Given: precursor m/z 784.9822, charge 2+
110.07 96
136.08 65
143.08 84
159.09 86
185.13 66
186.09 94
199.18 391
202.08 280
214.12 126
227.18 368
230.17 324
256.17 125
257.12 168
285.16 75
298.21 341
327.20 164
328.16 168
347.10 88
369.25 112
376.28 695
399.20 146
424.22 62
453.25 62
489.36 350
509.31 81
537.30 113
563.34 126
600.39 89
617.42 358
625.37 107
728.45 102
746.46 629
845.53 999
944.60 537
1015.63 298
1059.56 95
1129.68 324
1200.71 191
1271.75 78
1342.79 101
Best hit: LIAAANAVVEQLK(tmt) (secure, 99%)
Calculated monoisotopic mass: 1567.9500 Da | Mass error: -0.1 ppm | Backbone bonds with an ion: 11 of 12 | Source protein: Large ribosomal subunit protein bL9 (rplI, A0A411DL22) | Neutral mass: 1567.950 Da | Order not fixed by the main ion series: none
Fragment ions:
internal AA: 143.08
internal IA: 185.13
internal AN: 186.09
a2: 199.18
internal AAA: 214.12
b2: 227.18
whole tag: 230.17
internal IAA: 256.17
internal AAN: 257.12
internal NAV: 285.16
b3: 298.21
internal IAAA: 327.20
internal AAAN: 328.16
b4: 369.25
y1: 376.28
y2: 489.36
b6-NH3: 537.30
y3-NH3: 600.39
y3: 617.42
b7: 625.37
y4-H2O: 728.45
y4: 746.46
y5: 845.53
y6: 944.60
y7: 1015.63
y8: 1129.68
y9: 1200.71
y10: 1271.75
y11: 1342.79

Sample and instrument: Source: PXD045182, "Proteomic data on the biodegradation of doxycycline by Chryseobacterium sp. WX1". The biological source of the sample is Chryseobacterium sp. P567. Sample conditions: strain: WX1; material: cells; time: 24 h; medium: doxycycline degradation medium. The protease used was trypsin. The spectra come from Orbitrap Exploris 480, and fragmentation was by HCD.